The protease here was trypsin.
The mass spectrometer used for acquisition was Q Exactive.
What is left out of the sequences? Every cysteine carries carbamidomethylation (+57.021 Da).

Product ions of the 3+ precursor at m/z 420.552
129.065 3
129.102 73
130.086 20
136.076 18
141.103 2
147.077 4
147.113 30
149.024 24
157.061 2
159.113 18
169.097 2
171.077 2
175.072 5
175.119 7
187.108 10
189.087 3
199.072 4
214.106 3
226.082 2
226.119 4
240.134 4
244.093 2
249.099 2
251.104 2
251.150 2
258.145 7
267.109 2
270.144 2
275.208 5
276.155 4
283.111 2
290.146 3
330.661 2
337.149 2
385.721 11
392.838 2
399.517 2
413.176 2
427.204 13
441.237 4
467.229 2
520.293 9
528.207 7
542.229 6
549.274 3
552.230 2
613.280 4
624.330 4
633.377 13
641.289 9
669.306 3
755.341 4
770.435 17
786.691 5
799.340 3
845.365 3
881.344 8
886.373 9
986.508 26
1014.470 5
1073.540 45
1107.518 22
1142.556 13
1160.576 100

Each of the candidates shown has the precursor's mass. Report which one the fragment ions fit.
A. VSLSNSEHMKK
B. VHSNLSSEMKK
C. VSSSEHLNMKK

The answer is VSSSEHLNMKK, option C. b and y ions matched in the spectrum: 5 for A, 4 for B and 10 for C.

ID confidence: secure
Peaks accounted for: 147.113 = y1, 275.208 = y2, 520.293 = y4, 633.377 = y5, 770.435 = y6, 385.721 = y6^2+, 986.508 = y8, 1073.540 = y9, 1160.576 = y10, 187.108 = b2, 129.102 = y1-H2O, 130.086 = y1-NH3, 441.237 = y7-H2O^2+, 1142.556 = y10-H2O, 169.097 = b2-H2O, 159.113 = a2, 147.077 = internal SS-CO, 157.061 = internal SS-H2O, 175.072 = internal SS, 249.099 = internal EH-H2O, 251.150 = internal HL, 267.109 = internal EH, 467.229 = internal SEHL